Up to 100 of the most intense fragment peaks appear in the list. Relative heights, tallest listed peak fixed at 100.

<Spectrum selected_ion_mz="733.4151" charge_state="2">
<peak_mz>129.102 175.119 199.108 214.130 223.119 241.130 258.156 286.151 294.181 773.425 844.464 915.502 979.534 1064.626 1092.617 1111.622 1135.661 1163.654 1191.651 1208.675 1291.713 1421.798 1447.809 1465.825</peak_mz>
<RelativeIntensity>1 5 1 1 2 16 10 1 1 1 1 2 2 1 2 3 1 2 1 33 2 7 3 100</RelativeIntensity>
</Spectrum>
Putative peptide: TRPPVAAGATGLAQR
How sure: confident, 99%
Mods: none
Molecular formula: C62H108N22O19
Calculated mass: 1464.8161 Da
Matched intensity: 92%
Bond coverage: 9 of 14
Peak annotations: 175.119 [y1], 241.130 [b2-NH3], 258.156 [b2], 286.151 [y2-NH3], 294.181 [internal-PPV], 773.425 [y8], 844.464 [y9], 915.502 [y10], 979.534 [b11], 1064.626 [a12], 1092.617 [b12], 1111.622 [y12], 1135.661 [a13], 1163.654 [b13], 1191.651 [y13-NH3], 1208.675 [y13], 1291.713 [b14], 1465.825 [p]

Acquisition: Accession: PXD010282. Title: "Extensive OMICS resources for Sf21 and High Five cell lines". Species in the dataset: Spodoptera frugiperda and Trichoplusia ni. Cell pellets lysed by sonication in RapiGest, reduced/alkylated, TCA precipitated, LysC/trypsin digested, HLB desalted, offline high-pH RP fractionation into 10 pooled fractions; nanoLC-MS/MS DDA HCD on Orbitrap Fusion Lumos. Protein cleavage by trypsin. Where isotope peaks gave a fragment's charge, it was converted to its singly charged m/z.